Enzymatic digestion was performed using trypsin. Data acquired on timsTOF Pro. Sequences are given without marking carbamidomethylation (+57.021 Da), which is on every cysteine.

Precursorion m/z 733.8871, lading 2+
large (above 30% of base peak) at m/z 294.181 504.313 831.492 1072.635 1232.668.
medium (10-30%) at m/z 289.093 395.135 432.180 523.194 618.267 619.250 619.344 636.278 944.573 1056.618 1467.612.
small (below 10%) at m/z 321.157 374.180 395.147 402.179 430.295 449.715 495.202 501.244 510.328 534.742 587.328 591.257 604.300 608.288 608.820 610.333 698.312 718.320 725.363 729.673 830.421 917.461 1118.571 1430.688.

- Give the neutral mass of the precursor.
  Neutral mass = 2 × (m/z − 1.00728) = 1465.760 Da.

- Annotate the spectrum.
  289.093 (int. CQ), 294.181 (y2), 395.135 (b3), 402.179 (int. CQL), 495.202 (a4), 501.244 (int. CQLV), 504.313 (y4), 523.194 (b4), 608.288 (a5), 618.267 (b5-H2O), 619.250 (b5-NH3), 619.344 (y5), 636.278 (b5), 718.320 (b6-NH3), 725.363 (prec-NH3++), 830.421 (b7-H2O), 831.492 (y7), 944.573 (y8), 1072.635 (y9), 1232.668 (y10)

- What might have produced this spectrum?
  #1 SFCQLVLDPIFK (confident)

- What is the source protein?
  Eukaryotic translation elongation factor 2b (LOC116037296, A0A8C9Y9K4, Sander lucioperca), residues 288 to 299.

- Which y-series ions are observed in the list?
  y2, y4, y5, y7, y8, y9 and y10.

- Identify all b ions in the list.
  b3, b4 and b5.

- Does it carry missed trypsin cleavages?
  No.